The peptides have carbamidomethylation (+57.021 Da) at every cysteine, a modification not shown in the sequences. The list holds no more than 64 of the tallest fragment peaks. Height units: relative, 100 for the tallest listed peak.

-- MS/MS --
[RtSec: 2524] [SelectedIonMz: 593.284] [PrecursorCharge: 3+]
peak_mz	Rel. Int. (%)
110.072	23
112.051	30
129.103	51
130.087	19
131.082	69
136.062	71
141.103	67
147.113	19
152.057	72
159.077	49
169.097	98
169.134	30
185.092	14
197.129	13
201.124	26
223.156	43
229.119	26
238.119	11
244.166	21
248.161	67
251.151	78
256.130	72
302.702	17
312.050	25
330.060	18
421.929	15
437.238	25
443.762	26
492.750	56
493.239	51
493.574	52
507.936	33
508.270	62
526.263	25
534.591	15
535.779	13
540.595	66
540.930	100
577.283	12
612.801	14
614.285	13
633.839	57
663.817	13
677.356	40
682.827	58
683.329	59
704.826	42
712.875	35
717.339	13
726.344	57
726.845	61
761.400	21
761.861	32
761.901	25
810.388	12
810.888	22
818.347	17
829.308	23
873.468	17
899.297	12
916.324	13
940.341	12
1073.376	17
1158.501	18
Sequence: SAPASPVQS[Phospho]PAKEAETK
Chance of being right: 0.99
Modified residues: phosphorylation on S9
Molecular formula: C72H121N20O30P
Theoretical neutral mass: 1776.8295 Da
Explained intensity: 50%
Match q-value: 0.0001
Protein match: Beta-adducin (ADD2, P35612)
Protein positions: 596-612
Measured neutral mass: 1776.830 Da
Residues whose order the peaks leave open: S1-A2, P6-S9, P10-K12, E13-E15
Ions assigned:
* 147.11 = y1
* 248.16 = y2
* 577.28 = y5
* 873.47 = y8
* 437.24 = y8++
* 682.83 = y12++
* 726.34 = y13++
* 761.86 = y14++
* 810.39 = y15++
* 540.60 = y15+++
* 159.08 = b2
* 256.13 = b3
* 129.10 = y1-H2O
* 130.09 = y1-NH3
* 535.78 = y10-H3PO4++
* 633.84 = y12-H3PO4++
* 677.36 = y13-H3PO4++
* 717.34 = y13-H2O++
* 712.88 = y14-H3PO4++
* 761.40 = y15-H3PO4++
* 238.12 = b3-H2O
* 493.24 = b6-H2O
* 131.08 = a2
* 540.93 = y15+++ 13C
* 683.33 = y12++ 13C
* 726.85 = y13++ 13C
* 761.90 = y15-H3PO4++ 13C
* 810.89 = y15++ 13C

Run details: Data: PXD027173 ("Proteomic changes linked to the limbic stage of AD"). Biological source: Homo sapiens. Conditions of this sample: material: brain tissue, hippocampal formation; clinical group: Alzheimer's disease (Braak stage III-IV); extract: Fe(III)-IMAC phosphopeptide enrichment. Proteins were cut into peptides with trypsin. Measured on Q Exactive HF (HCD).